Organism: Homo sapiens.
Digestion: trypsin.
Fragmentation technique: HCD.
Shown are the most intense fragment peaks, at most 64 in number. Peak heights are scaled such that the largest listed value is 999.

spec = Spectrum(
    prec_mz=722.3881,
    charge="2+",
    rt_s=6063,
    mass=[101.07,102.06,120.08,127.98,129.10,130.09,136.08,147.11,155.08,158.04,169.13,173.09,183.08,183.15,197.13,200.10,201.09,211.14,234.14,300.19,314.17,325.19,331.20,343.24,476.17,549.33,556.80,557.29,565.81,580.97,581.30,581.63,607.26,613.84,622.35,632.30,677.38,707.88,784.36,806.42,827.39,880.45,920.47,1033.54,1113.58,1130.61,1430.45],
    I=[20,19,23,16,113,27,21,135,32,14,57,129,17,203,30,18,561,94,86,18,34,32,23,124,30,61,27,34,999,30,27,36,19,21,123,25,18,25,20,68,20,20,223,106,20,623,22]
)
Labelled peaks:
ion	m/z
y1 +K	147.11
y2 +S	234.14
y5 +TTL	549.33
y6 +Q	677.38
y7 +E	806.42
y8 +N	920.47
y10 +PL	1130.61
y10^2	565.81
y11^2 +I	622.35
b2 +AE	201.09
b3 +I	314.17
y1-H2O	129.10
y1-NH3	130.09
y10-NH3	1113.58
y10-H2O^2	556.80
y10-NH3^2	557.29
y11-NH3^2	613.84
b2-H2O	183.08
a2	173.09
internal IP-CO	183.15
internal IP	211.14
internal PLN	325.19
imm(Q)	101.07
imm(E)	102.06
Candidate peptides:
1. AEIPLNEQTTLSK | 99%
Modified residues: none
Elemental formula: C62H106N16O23
Calculated mass: 1442.7617 Da
Explained intensity: 83%
Measured neutral mass: 1442.762 Da
Stretches of unproven order: A1-E2, P4-L5, T9-L11